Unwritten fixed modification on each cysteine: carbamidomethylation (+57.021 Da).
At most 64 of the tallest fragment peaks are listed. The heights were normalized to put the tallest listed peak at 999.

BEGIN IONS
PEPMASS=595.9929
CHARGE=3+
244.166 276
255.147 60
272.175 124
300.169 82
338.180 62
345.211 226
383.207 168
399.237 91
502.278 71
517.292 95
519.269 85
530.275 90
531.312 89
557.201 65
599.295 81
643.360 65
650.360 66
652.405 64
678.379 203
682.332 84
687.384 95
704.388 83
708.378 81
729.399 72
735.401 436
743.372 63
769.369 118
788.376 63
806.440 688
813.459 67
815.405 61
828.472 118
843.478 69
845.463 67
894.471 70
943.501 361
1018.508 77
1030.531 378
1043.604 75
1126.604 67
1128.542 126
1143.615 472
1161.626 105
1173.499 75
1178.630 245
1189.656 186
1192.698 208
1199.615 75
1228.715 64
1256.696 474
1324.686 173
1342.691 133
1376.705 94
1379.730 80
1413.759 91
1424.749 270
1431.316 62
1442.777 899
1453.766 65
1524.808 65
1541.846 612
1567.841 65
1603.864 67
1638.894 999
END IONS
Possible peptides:
  FPVWIISHAGFSVTPK (99%)
Modified residues: none | Formula: C88H128N20O20 | Precursor mass error: -2.5 ppm | Backbone bonds with an ion: 14 of 15 | From protein: Lipid droplet-associated hydrolase (Ldah, Q8BVA5) | Position in protein: 75-90 | Species: Mus musculus | Observed mass: 1784.957 Da | Residues the ladder does not order: P15-K16
Fragment matches: 244.17 [y2]; 345.21 [y3]; 531.31 [y5]; 678.38 [y6]; 735.40 [y7]; 806.44 [y8]; 943.50 [y9]; 1030.53 [y10]; 1143.62 [y11]; 1256.70 [y12]; 1442.78 [y13]; 1541.85 [y14]; 1638.89 [y15]; 530.28 [b4]; 643.36 [b5]; 843.48 [b7]; 1342.69 [b12]; 1324.69 [b12-H2O]; 1524.81 [b14-H2O]; 502.28 [a4]; 272.18 [int WI-CO]; 300.17 [int WI]; 338.18 [int ISH]; 383.21 [int PVW]; 399.24 [int VWI]

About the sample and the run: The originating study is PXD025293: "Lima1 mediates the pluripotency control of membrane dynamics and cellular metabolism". Sample from Mus musculus. The study examines the role of Lima1 in mouse embryos and pluripotent stem cells, including its control by the naive pluripotency circuit and its function in membrane blebbing and mitochondrial energetics. This proteomics dataset identifies potential Lima1 interactors by proximity-dependent biotinylation followed by enrichment of biotinylated peptides. The sample: treatment: proximity-dependent biotinylation of Lima1 interactors; extract: anti-biotin antibody enrichment of biotinylated peptides. Proteolysis: trypsin. Run on timsTOF Pro. Charge deconvolution was applied to those fragments whose charge was readable.